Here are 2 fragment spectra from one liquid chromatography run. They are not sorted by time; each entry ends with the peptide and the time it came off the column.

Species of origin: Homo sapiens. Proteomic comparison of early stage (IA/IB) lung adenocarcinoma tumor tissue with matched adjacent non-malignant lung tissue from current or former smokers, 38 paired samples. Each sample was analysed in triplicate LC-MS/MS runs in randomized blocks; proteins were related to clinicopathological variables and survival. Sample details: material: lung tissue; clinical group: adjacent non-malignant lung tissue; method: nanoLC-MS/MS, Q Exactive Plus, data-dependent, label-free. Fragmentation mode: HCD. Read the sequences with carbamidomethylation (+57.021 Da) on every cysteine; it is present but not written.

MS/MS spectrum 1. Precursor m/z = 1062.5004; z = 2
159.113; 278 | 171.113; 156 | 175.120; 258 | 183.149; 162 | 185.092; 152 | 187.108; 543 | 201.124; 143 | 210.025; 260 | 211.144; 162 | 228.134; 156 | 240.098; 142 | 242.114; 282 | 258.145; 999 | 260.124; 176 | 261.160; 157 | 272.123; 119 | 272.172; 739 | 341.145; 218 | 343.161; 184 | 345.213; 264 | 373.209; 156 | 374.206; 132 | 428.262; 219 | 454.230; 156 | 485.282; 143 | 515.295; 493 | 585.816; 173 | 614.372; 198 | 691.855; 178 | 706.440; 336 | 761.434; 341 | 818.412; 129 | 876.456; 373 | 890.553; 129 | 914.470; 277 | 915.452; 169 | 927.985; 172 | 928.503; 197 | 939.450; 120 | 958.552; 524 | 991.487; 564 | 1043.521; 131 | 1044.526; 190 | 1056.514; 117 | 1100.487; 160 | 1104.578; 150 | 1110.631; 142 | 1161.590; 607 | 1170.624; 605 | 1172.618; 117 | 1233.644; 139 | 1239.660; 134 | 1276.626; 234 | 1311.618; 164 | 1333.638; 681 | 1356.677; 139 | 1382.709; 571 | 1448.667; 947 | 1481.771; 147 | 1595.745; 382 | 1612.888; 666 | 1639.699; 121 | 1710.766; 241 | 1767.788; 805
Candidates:
  SVAVGDFN[Deamidated]GDGIDDFVSGVPR, near certain, 99%
Peak identities: 175.120 y1, 272.172 y2, 428.262 y4, 515.295 y5, 614.372 y6, 761.434 y7, 876.456 y8, 991.487 y9, 1104.578 y10, 1161.590 y11, 1276.626 y12, 1333.638 y13, 1448.667 y14, 1595.745 y15, 1710.766 y16, 1767.788 y17, 187.108 b2, 258.145 b3, 159.113 a2, 171.113 VA internal, 228.134 AVG internal, 272.123 VGD internal, 343.161 AVGD internal
RT (min): 81.8

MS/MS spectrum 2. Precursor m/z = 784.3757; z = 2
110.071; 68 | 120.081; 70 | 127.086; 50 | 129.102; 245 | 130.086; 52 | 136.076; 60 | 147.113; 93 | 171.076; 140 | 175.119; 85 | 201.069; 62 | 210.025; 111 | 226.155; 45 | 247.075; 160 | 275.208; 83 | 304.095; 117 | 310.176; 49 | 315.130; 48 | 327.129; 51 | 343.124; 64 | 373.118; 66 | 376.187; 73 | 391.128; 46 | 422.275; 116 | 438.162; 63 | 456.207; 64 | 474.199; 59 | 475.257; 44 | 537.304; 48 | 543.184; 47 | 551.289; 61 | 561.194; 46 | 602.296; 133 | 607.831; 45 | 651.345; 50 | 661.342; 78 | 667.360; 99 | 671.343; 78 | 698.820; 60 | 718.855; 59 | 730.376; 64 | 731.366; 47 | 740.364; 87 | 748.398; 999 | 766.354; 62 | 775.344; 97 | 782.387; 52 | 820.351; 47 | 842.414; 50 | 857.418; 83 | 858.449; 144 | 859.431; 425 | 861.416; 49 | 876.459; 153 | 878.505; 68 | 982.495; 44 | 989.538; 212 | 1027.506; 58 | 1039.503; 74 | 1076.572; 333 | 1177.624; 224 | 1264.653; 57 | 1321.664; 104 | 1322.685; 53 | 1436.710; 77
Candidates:
  MDGSTSIQPNDFKK, near certain, 99%
Peak identities: 147.113 y1, 275.208 y2, 422.275 y3, 537.304 y4, 651.345 y5, 748.398 y6, 876.459 y7, 989.538 y8, 1076.572 y9, 1177.624 y10, 1264.653 y11, 1321.664 y12, 661.342 y12 2+, 1436.710 y13, 718.855 y13 2+, 247.075 b2, 304.095 b3, 391.128 b4, 820.351 b8, 129.102 y1-H2O, 130.086 y1-NH3, 731.366 y6-NH3, 858.449 y7-H2O, 859.431 y7-NH3, 373.118 b4-H2O, 561.194 b6-H2O, 327.129 PND internal, 474.199 PNDF internal, 602.296 PNDFK internal, 120.081 immonium F
RT (min): 39.2